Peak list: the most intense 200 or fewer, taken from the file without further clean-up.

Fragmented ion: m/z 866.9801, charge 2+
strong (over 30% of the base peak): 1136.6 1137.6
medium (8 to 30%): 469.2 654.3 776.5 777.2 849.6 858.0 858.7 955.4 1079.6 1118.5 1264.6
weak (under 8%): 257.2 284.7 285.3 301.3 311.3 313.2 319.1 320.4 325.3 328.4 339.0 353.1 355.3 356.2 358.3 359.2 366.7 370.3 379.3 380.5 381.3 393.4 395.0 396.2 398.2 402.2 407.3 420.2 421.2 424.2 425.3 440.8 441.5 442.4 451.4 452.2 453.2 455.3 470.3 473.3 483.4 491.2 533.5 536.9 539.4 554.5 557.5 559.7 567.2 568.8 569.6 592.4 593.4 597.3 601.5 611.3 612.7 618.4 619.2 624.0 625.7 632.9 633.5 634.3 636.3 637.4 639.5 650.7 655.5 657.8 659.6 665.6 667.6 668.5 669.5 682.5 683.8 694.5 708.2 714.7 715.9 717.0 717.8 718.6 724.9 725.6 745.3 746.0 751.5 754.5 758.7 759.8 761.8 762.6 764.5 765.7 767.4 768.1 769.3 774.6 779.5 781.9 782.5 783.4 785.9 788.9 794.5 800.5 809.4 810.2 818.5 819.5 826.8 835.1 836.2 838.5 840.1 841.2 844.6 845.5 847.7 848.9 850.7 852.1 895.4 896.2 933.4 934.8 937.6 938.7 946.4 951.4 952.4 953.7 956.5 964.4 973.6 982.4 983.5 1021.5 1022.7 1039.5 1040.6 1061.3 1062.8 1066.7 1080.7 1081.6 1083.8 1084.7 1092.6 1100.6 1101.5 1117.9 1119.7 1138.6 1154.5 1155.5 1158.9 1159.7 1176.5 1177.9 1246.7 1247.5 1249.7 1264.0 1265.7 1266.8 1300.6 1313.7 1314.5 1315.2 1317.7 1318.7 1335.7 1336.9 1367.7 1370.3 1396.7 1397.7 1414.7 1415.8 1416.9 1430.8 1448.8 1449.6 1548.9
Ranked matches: {"GQVLAKPGSIKPHTHY": "99%"}
Formula: C79H125N23O21; Monoisotopic mass: 1731.9420 Da; Precursor mass error: +2.1 ppm; Share of listed intensity explained: 63%; Backbone bonds with an ion: 12 of 15; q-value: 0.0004
Fragment annotation:
- 319.1: y(2)
- 370.3: a(4)
- 398.2: b(4)
- 420.2: y(3)
- 421.2: y(3) M+1
- 452.2: b(5)-NH3
- 453.2: b(5)-NH3 M+1
- 469.2: b(5)
- 470.3: b(5) M+1
- 568.8: y(10)++
- 632.9: y(11)++
- 636.3: y(5)-H2O
- 637.4: y(5)-H2O M+1
- 654.3: y(5)
- 668.5: y(12)++
- 694.5: b(7)
- 724.9: y(13)++
- 776.5: b(15)++
- 858.0: parent-H2O++
- 858.7: parent-NH3++
- 895.4: y(7)
- 896.2: y(7) M+1
- 951.4: b(10)
- 952.4: b(10) M+1
- 982.4: y(8)
- 983.5: y(8) M+1
- 1039.5: y(9)
- 1040.6: y(9) M+1
- 1079.6: b(11)
- 1080.7: b(11) M+1
- 1118.5: y(10)-H2O
- 1119.7: y(10)-H2O M+1
- 1136.6: y(10)
- 1137.6: y(10) M+1
- 1264.6: y(11)
- 1265.7: y(11) M+1
- 1313.7: b(13)
- 1314.5: b(13) M+1
- 1335.7: y(12)
- 1336.9: y(12) M+1
- 1414.7: b(14)
- 1415.8: b(14) M+1

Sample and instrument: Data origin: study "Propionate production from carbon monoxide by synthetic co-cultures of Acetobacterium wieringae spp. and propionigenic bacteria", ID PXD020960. The study's record names Acetobacterium wieringae and Anaerotignum neopropionicum DSM 3847. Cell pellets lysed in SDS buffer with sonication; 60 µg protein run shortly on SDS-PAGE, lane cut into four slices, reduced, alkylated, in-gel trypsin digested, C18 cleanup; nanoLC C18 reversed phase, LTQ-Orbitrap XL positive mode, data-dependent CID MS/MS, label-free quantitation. Experimental condition: strain: Acetobacterium wieringae strain JM + Anaerotignum neopropionicum DSM 3847; material: cell pellet; treatment: carbon monoxide with 20 mM acetate; medium: basal medium with 1 mM formate, 0.1 g/L yeast extract, 20 mM acetate, CO/N2/CO2 (50:30:20) headspace; time: day 15; extract: SDS lysate, in-gel trypsin digest; fraction: gel slice 2. For digestion, trypsin was used. Fragmented using CID. Fragments were measured at unit resolution, so match them within 0.5 m/z.